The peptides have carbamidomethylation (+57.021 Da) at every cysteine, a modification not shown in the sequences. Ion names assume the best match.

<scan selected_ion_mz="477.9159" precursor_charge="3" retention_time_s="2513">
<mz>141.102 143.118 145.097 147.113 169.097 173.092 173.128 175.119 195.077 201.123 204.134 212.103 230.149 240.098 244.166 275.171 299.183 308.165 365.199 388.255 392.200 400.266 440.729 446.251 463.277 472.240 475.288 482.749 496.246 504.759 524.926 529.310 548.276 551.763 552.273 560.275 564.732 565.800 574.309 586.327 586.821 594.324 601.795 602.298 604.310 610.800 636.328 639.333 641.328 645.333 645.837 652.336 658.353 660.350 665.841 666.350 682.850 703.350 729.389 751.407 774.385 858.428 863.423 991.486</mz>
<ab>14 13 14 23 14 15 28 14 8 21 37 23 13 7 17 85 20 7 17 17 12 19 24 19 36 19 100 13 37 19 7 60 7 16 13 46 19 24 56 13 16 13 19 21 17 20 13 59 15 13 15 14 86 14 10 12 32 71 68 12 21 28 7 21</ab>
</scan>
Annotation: 147.113 is y1; 244.166 is y2; 299.183 is b2; 365.199 is y6^2; 400.266 is y3; 446.251 is b3; 472.240 is precursor-NH3^3; 529.310 is y4; 574.309 is b4; 636.328 is y10-H2O^2; 641.328 is y5-NH3; 645.333 is y10^2; 645.837 is y10^2 isotope; 658.353 is y5; 703.350 is b5; 729.389 is y6; 774.385 is b6; 858.428 is y7
Sequences that fit:
1) [+43.0058]-VRFQEAEERPK (0.99)
Mods: carbamylation on the N-terminus | Theoretical neutral mass: 1430.7266 Da | Matched intensity: 37% | Backbone bonds with an ion: 10 of 10 | Species: Homo sapiens | Neutral mass: 1430.726 Da | Residues whose order the peaks leave open: none

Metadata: Species of origin: Homo sapiens. The protease here was trypsin. Precursor fragmentation: HCD.